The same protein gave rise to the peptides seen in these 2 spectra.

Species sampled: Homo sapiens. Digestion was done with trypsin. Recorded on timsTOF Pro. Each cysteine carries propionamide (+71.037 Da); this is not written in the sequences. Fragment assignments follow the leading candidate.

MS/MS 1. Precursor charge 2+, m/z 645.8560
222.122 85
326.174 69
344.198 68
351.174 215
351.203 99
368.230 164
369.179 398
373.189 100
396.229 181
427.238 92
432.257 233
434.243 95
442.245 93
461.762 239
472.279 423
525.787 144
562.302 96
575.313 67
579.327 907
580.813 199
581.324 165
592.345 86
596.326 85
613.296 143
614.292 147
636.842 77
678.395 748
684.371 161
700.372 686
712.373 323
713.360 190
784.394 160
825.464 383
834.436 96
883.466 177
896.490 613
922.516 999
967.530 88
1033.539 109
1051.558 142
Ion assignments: {"y4": 432.26, "y5 +F": 579.33, "y6 +V": 678.40, "y7 +F": 825.46, "y8 +P": 922.52, "y8 2+": 461.76, "y9 +E": 1051.56, "b3 +(-17.03)-QKE": 369.18, "b5 +PF": 613.30, "b6 +V": 712.37, "y3-NH3": 344.20, "y5-NH3": 562.30, "y10-H2O 2+": 581.32, "b2-H2O": 222.12, "a6": 684.37, "precursor-H2O 2+": 636.84}
Plausible peptides:
1. (-17.03)-QKEPFVFASVR (90%)

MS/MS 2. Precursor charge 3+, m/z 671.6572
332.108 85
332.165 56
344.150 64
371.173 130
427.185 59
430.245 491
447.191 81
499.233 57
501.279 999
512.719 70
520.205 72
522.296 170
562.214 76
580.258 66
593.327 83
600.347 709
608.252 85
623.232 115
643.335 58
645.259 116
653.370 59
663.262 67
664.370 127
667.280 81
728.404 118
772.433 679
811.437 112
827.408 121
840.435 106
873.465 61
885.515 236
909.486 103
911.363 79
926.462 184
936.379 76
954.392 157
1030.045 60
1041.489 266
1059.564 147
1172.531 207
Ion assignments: {"y4": 430.25, "y5 +A": 501.28, "y6 +V": 600.35, "y8 +TA": 772.43, "y9 +L": 885.52, "y10 +C": 1059.56, "b3 +SMI": 332.17, "b4 +D": 447.19, "b5 +D": 562.21, "b6 +T": 663.26, "b8 +YQ": 954.39, "y7-H2O": 653.37, "b6-H2O": 645.26, "b8-H2O": 936.38, "int. DDT": 332.11}
Plausible peptides:
1. SMIDDTYQCLTAVAGTPR (99%)
Likely interfering peptide: AVMDDFAAFVEK (2+, m/z 671.82): y4 522.30, y5 593.33, y6 664.37, y7 811.44, y8 926.46, y9 1041.49, y10 1172.53

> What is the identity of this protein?
Neurochondrin (NCDN, Q9UBB6).

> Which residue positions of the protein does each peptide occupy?
SMIDDTYQCLTAVAGTPR (150-167), QKEPFVFASVR (387-397).

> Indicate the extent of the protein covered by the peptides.
29 of 729 residues (4%).